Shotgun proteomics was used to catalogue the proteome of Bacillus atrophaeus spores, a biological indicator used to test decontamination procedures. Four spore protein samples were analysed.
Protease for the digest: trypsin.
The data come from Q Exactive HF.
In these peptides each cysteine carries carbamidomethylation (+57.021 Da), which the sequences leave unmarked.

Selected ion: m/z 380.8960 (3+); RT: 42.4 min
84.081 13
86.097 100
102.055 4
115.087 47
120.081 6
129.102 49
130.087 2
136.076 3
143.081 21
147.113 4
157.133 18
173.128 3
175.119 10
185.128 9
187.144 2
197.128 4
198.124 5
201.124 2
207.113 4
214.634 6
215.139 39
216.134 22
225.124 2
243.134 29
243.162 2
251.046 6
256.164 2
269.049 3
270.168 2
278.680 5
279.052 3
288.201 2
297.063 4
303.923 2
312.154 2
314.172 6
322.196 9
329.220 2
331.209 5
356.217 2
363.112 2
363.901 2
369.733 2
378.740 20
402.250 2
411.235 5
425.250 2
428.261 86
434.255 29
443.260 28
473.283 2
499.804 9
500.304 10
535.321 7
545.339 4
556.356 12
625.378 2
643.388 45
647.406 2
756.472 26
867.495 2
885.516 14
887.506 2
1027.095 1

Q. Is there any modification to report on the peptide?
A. Nope.

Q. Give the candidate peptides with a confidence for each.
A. AAIELSKPGVR
Estimated confidence: 99%

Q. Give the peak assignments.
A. imm(L/I) at 86.097 | y4 at 428.261 | a2 at 115.087 | y6 at 643.388 | internal-IE-CO at 215.139 | b9 2+ at 434.255 | internal-IE at 243.134 | y8 2+ at 443.260 | y7 at 756.472 | internal-SK at 216.134 | b2 at 143.081 | y7 2+ at 378.740 | internal-AI-CO at 157.133 | y8 at 885.516 | imm(K-NH3) at 84.081 | y5 at 556.356 | y1 at 175.119 | y9 2+ 13C at 500.304 | internal-AI at 185.128 | y9 2+ at 499.804 | y6 2+ at 322.196 | y10 2+ at 535.321 | y4 2+ at 214.634 | internal-AIE at 314.172 | y4-NH3 at 411.235 | y5 2+ at 278.680 | y3 at 331.209 | internal-SK-H2O at 198.124 | imm(E) at 102.055 | internal-LS-CO at 173.128 | internal-LS at 201.124 | b3 at 256.164 | internal-IE-H2O at 225.124 | y7-H2O 2+ at 369.733 | y6-H2O at 625.378 | internal-LSK at 329.220 | b9 at 867.495 | y5-NH3 2+ at 270.168 | internal-IEL at 356.217

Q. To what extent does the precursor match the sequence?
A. The calculated m/z is 380.8960, so the error is -0.1 ppm.

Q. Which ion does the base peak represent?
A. Peak m/z 86.097 -> imm(L/I): the immonium ion of leucine or isoleucine.

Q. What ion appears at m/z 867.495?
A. Ion: b9. m/z: 867.495. Corresponds to the first 9 residues (AAIELSKPG), charge 1+.